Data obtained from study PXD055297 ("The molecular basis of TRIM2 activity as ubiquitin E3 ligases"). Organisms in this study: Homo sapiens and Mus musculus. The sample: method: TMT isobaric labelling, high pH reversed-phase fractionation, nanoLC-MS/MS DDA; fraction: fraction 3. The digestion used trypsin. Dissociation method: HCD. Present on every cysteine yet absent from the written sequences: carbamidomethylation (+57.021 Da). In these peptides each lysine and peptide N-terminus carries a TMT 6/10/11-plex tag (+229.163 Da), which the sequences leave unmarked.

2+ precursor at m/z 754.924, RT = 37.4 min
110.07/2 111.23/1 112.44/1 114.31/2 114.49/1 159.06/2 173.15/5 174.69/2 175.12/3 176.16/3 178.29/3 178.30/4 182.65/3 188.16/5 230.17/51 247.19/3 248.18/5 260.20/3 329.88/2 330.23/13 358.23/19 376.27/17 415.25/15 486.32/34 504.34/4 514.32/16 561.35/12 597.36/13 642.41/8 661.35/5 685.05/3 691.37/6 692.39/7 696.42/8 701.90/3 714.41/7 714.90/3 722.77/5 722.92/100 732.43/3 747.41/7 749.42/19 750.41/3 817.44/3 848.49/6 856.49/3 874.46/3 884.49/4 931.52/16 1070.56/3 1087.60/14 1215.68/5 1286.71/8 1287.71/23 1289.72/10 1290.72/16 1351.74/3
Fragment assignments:
m/z 376.27: y1
m/z 504.34: y2
m/z 561.35: y3
m/z 692.39: y4
m/z 749.42: y5
m/z 848.49: y6
m/z 358.23: b1
m/z 415.25: b2
m/z 514.32: b3
m/z 661.35: b4
m/z 817.44: b6
m/z 931.52: y7-64
m/z 597.36: b4-64
m/z 696.42: b5-64
m/z 884.49: b7-64
m/z 330.23: a1
m/z 486.32: a3
m/z 722.92: precursor-64^2
m/z 230.17: cleaved tag
Interpretation: QGVM(+15.99)VGMGQK 0.99
Monoisotopic mass: 1507.8257 Da; Matched intensity: 66%; Bonds covered: 9 of 9; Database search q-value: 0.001; Observed mass: 1507.833 Da; Specificity: one end was not made by the enzyme